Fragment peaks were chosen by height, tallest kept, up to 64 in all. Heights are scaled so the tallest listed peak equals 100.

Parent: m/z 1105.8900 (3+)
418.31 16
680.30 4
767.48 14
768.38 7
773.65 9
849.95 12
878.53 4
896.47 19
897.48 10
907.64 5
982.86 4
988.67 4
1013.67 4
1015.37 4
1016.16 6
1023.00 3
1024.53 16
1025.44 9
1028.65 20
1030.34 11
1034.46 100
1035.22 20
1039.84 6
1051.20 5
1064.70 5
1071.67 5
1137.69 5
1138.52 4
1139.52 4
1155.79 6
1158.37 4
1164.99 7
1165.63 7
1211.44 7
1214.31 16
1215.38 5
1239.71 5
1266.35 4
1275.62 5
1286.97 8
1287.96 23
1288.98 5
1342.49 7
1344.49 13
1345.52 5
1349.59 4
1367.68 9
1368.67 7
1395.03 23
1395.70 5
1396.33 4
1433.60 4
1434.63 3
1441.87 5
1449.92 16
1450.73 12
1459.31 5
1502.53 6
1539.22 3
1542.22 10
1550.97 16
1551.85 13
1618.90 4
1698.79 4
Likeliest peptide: SQPSKTLFVKGLSEDTTEETLKESFDGSVR, 99%
Formula: C143H231N37O53
Calculated monoisotopic mass: 3314.6518 Da
Error: -1.1 ppm
Intensity explained: 60%
Bonds covered: 16 of 29
From protein: Nucleolin (NCL, P19338)
Protein positions: 568-597
Ion assignments:
y4: 418.31
y6: 680.30
y7: 767.48
y8: 896.47
y9: 1024.53
y10: 1137.69
y12: 1367.68
y15: 1698.79
y15++: 849.95
y16++: 907.64
y22++: 1214.31
y23++: 1287.96
y24++: 1344.49
y25++: 1395.03
y27++: 1502.53
y28++: 1550.97
y28+++: 1034.46
b9: 988.67
y8-H2O: 878.53
b23-H2O++: 1266.35
b26++ or y26-H2O++: 1449.92
y7 iso1: 768.38
y8 iso1: 897.48
y9 iso1: 1025.44
y10 iso1: 1138.52
y12 iso1: 1368.67

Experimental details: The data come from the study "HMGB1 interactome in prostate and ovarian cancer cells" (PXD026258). Sample from Homo sapiens. Sample details: material: cancer cells. The protease used was trypsin. The peptide ions were fragmented by CID; the mass spectrometer was LTQ Orbitrap Velos. Fragment tolerance: 0.5 m/z.